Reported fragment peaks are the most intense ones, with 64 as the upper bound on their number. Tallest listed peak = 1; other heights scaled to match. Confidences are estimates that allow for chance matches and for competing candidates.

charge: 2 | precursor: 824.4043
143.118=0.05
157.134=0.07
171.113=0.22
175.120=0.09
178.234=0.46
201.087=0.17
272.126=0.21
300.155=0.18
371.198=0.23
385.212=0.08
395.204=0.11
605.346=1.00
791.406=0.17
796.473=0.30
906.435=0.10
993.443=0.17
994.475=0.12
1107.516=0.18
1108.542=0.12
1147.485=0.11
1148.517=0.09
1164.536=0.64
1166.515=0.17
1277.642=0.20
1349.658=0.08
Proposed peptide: VAEALGNSDADPLGYR - 99%
PTMs: none
Calculated mass: 1646.7900 Da
Mass error: +2.4 ppm
Share of listed intensity explained: 67%
Backbone bonds with an ion: 10 of 15
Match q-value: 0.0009
Measured neutral mass: 1646.794 Da
Residues whose order the peaks leave open: V1-A2, N7-S8, A10-D11, P12-L13, G14-Y15
Assignments:
mz,ion
175.120,y1+
395.204,y3+
605.346,y5+
791.406,y7+
906.435,y8+
1107.516,y10+
1164.536,y11+
171.113,b2+
300.155,b3+
371.198,b4+
1147.485,y11-NH3+
143.118,a2+
201.087,int AE
272.126,int AEA
385.212,int AEAL

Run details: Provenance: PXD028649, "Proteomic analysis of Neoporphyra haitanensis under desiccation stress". Sample from Pyropia haitanensis. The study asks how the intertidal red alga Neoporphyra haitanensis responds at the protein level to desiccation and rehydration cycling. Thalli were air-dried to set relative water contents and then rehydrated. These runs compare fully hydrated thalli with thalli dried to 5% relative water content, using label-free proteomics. The sample: material: thalli; treatment: hydrated (control). The protease used was trypsin. Peptides were fragmented with HCD and the spectra were recorded on Orbitrap Fusion Lumos.